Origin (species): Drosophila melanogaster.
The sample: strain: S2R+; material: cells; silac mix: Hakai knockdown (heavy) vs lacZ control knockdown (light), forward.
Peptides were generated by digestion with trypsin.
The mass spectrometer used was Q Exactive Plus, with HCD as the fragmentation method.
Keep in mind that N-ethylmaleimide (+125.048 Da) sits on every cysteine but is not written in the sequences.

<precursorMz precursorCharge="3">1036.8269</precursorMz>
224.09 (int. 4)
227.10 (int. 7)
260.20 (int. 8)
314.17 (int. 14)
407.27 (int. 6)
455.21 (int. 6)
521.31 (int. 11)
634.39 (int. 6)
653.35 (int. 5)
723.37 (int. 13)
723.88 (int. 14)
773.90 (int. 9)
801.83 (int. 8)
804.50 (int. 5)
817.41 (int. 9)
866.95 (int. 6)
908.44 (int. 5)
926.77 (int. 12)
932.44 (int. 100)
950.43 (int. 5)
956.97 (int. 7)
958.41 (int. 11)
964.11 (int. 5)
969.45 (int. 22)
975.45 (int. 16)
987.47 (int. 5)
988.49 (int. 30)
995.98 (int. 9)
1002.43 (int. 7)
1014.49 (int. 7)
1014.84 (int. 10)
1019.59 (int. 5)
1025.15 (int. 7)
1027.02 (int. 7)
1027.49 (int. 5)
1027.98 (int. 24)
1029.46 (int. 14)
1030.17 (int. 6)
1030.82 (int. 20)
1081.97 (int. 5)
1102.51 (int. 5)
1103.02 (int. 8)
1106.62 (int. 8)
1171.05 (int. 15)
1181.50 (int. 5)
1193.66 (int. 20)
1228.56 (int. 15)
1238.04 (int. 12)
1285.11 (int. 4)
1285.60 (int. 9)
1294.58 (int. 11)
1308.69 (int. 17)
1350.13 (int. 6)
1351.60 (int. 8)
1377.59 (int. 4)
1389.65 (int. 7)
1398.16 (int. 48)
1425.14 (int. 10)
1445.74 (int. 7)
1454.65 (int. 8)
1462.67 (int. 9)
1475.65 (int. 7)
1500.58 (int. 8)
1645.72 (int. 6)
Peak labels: {"227.10": "int EP", "260.20": "y2+", "314.17": "b3+", "407.27": "y3+", "455.21": "int PELD", "521.31": "y4+", "634.39": "y5+", "653.35": "b6+", "723.37": "y13++", "723.88": "y13++ isotope", "773.90": "y14++", "804.50": "y7+", "817.41": "y15++", "866.95": "y16++", "932.44": "y24+++", "958.41": "b16++", "975.45": "y25+++", "988.49": "y18++", "1019.59": "y9+", "1030.82": "p-H2O+++", "1102.51": "y19++", "1103.02": "y19++ isotope", "1106.62": "y10+", "1171.05": "y20++", "1181.50": "b21++", "1193.66": "y11+", "1228.56": "y21++", "1238.04": "b22++", "1285.11": "y22++", "1285.60": "y22++ isotope", "1294.58": "b23++", "1308.69": "y12+", "1351.60": "b24++", "1389.65": "y24-NH3++", "1398.16": "y24++", "1425.14": "b25++", "1445.74": "y13+", "1462.67": "y25++", "1475.65": "b12+", "1645.72": "b14-H2O+"}
Interpretation: AIEPELDHCNEVSTHDSSTNGLINFIK
Confidence: 0.99
Competing matches: none found
Modifications: only the fixed ones
Chemical formula: C133H206N36O48S
Theoretical neutral mass: 3107.4506 Da
Precursor error: +2.7 ppm
Explained intensity: 73%
Backbone bonds with an ion: 21 of 26
Protein match: Glucose-6-phosphate isomerase (Pgi, P52029)
Protein positions: 528-554
Protein's organism: Drosophila melanogaster